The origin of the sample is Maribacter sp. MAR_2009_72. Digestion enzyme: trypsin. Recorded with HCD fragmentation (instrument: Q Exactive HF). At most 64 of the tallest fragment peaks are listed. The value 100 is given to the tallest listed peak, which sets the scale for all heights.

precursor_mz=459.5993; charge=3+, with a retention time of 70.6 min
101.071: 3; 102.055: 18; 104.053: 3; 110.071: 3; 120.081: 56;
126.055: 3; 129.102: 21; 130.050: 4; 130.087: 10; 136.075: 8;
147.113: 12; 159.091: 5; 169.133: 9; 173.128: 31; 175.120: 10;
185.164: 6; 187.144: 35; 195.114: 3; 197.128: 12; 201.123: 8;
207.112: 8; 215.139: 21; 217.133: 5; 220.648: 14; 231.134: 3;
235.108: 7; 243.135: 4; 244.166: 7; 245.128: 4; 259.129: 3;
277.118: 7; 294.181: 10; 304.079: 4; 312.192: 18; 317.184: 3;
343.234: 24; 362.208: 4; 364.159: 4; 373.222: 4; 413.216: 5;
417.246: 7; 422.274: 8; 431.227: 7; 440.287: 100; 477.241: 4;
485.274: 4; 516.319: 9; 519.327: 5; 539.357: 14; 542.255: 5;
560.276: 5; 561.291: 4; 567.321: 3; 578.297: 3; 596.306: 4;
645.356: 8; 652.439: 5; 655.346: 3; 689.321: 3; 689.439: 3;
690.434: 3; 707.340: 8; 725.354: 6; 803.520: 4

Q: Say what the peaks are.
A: 147.11 is y1 +K; 343.23 is y3 +PV; 440.29 is y4 +P; 220.65 is y4 2+; 539.36 is y5 +V; 652.44 is y6 +I; 215.14 is b2 +TL; 362.21 is b3 +F; 596.31 is b5 +SF; 725.35 is b6 +E; 129.10 is y1-H2O; 130.09 is y1-NH3; 422.27 is y4-H2O; 197.13 is b2-H2O; 431.23 is b4-H2O; 578.30 is b5-H2O; 707.34 is b6-H2O; 187.14 is a2; 195.11 is int(PP); 207.11 is int(FS-CO); 235.11 is int(FS); 243.14 is int(EI); 277.12 is int(FE); 294.18 is int(VPP); 102.06 is Imm-E; 120.08 is Imm-F

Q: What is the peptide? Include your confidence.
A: TLFSFEIVPPVK - 0.99

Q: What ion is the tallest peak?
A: That peak, m/z 440.287, is y4: the last 4 residues (PPVK), charge 1+.

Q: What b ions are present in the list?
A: b2, b3, b5 and b6.